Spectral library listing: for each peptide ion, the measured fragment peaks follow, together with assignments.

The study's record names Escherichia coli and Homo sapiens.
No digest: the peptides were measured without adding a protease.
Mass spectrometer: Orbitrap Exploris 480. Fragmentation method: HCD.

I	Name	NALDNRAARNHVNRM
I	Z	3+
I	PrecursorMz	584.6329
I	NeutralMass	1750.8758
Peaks
<mz>110.071</mz><i>14</i> imm H
<mz>129.102</mz><i>17</i>
<mz>136.076</mz><i>3</i>
<mz>157.097</mz><i>2</i>
<mz>158.093</mz><i>17</i> a2
<mz>159.112</mz><i>9</i>
<mz>173.092</mz><i>20</i>
<mz>186.087</mz><i>15</i> b2
<mz>187.108</mz><i>3</i>
<mz>225.098</mz><i>3</i>
<mz>260.125</mz><i>3</i>
<mz>299.173</mz><i>3</i> b3
<mz>403.225</mz><i>7</i>
<mz>403.554</mz><i>3</i>
<mz>441.227</mz><i>4</i>
<mz>446.903</mz><i>34</i>
<mz>485.246</mz><i>3</i> y12+++
<mz>491.759</mz><i>3</i> b9++
<mz>492.269</mz><i>3</i>
<mz>500.269</mz><i>2</i>
<mz>519.269</mz><i>3</i> y4
<mz>522.937</mz><i>3</i> y13+++
<mz>529.276</mz><i>4</i>
<mz>529.604</mz><i>4</i>
<mz>534.780</mz><i>3</i> y9++
<mz>534.946</mz><i>6</i>
<mz>535.280</mz><i>22</i>
<mz>535.940</mz><i>3</i>
<mz>540.953</mz><i>100</i>
<mz>541.060</mz><i>3</i>
<mz>548.781</mz><i>4</i> b10++
<mz>549.946</mz><i>3</i>
<mz>550.284</mz><i>3</i>
<mz>551.629</mz><i>2</i>
<mz>559.278</mz><i>4</i>
<mz>563.791</mz><i>5</i>
<mz>564.950</mz><i>3</i>
<mz>565.284</mz><i>4</i>
<mz>567.607</mz><i>4</i>
<mz>572.951</mz><i>4</i>
<mz>573.281</mz><i>12</i>
<mz>578.635</mz><i>8</i> precursor-H2O+++
<mz>578.958</mz><i>49</i> precursor-NH3+++
<mz>617.311</mz><i>4</i> b11++
<mz>645.331</mz><i>2</i>
<mz>652.840</mz><i>3</i>
<mz>653.326</mz><i>3</i>
<mz>656.338</mz><i>4</i> y5
<mz>661.335</mz><i>7</i> y11-NH3++
<mz>666.849</mz><i>2</i> b12++
<mz>675.875</mz><i>3</i>
<mz>684.334</mz><i>2</i> b6
<mz>709.872</mz><i>4</i>
<mz>710.349</mz><i>4</i>
<mz>718.848</mz><i>17</i> y12-NH3++
<mz>723.873</mz><i>3</i> b13++
<mz>724.362</mz><i>5</i>
<mz>732.867</mz><i>4</i>
<mz>766.887</mz><i>3</i>
<mz>770.371</mz><i>6</i> y6
<mz>775.394</mz><i>21</i> y13-NH3++
<mz>802.411</mz><i>3</i>
<mz>810.918</mz><i>10</i> y14-NH3++
<mz>815.904</mz><i>5</i>
END
Probability correct: 99%